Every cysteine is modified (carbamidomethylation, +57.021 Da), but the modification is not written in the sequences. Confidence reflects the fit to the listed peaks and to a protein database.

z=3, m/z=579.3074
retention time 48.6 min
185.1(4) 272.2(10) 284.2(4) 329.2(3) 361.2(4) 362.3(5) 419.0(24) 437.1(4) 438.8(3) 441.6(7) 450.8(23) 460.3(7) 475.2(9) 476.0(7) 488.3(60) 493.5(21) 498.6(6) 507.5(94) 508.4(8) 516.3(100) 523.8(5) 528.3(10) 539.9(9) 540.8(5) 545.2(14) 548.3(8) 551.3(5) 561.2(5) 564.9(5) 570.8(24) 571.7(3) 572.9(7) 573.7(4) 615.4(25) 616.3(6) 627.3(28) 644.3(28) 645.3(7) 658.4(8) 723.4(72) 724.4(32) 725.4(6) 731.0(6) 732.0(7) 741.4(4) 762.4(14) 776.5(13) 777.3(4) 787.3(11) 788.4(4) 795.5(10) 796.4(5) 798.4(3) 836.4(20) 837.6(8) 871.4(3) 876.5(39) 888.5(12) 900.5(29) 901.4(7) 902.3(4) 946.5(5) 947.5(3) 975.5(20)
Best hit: (+42.01)-MCFLELLELLVASR
Assignment confidence: fairly confident
Modifications: acetylation on the N-terminus; Elemental formula: C78H130N18O22S2; Error: -2.6 ppm; Backbone bonds with an ion: 5 of 13; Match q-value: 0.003; Taxon: Mus musculus; Measured neutral mass: 1734.900 Da
Ions assigned: y8^2+ (450.8) | b7^2+ (475.2) | y9^2+ (507.5) | y5-NH3 (528.3) | b8^2+ (539.9) | y5 (545.2) | y6 (658.4) | b5 (723.4) | b5 isotope (724.4) | y7 (787.3) | y7 isotope (788.4) | b6 (836.4) | b6 isotope (837.6) | y8 (900.5) | y8 isotope (901.4)

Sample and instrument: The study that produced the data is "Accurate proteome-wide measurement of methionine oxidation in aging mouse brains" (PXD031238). This one is from Mus musculus. The study presents a stable-isotope (16O/18O hydrogen peroxide) blocking method, MobB, to quantify low in vivo methionine oxidation proteome-wide. It was applied to brain cortices of young (6 months) and old (20 months) male mice, three animals per age, with isotope titration points and technical replicates. The sample: strain: C57BL/6; material: brain cortex. Proteins were cut into peptides with trypsin. Peptides were fragmented with CID and the spectra were recorded on Orbitrap Fusion Lumos. MS2 resolution: low (0.5 m/z tolerance).